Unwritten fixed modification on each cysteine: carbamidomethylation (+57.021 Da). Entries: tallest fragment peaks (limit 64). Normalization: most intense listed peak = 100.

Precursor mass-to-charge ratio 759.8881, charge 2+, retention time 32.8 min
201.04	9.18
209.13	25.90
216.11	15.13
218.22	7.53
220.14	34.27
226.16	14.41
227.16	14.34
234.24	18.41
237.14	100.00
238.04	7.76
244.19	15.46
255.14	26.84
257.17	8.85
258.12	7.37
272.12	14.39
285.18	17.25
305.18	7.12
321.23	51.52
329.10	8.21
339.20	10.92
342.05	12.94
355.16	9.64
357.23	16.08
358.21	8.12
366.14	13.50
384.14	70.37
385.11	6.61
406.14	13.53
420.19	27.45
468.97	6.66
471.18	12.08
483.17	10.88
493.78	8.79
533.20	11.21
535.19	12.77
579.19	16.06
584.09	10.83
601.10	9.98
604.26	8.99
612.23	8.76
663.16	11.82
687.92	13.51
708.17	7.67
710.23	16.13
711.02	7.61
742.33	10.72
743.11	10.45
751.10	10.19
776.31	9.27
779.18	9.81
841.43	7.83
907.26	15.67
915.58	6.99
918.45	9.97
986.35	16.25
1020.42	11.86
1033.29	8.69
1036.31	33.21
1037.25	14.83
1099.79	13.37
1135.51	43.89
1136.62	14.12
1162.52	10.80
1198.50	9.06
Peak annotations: 234.24 (y2 +SK); 321.23 (y3 +S); 420.19 (y4 +V); 533.20 (y5 +L); 604.26 (y6 +A); 918.45 (y9 +DAQ); 1162.52 (y11 +ED); 244.19 (b2 +KD); 357.23 (b3 +I); 601.10 (b5 +ED); 915.58 (b8 +DAQ); 986.35 (b9 +A); 1198.50 (b11 +LV); 226.16 (b2-H2O); 339.20 (b3-H2O); 329.10 (a3); 216.11 (a2 or y2-H2O); 751.10 (prec-H2O++)
Likeliest peptide: KDIEDDAQALVSSK 0.99
Elemental formula: C63H107N17O26 | Monoisotopic mass: 1517.7573 Da | Error: +2.8 ppm | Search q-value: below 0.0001 | Protein match: Two-component system WalR/WalK regulatory protein YycI (yycI, Q45612) | Order not fixed by the main ion series: K1-D2, E4-D5, D6-Q8, S13-K14

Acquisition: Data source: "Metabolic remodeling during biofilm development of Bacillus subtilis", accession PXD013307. In terms of species, the sample is from Bacillus subtilis subsp. subtilis NCIB 3610 = ATCC 6051 = DSM 10. Sample details: strain: NCIB 3610; material: pellicle biofilm cells; time: 28 h. The digest was prepared with trypsin. Fragment ions were generated by HCD. Fragments were measured at unit resolution, so match them within 0.5 m/z.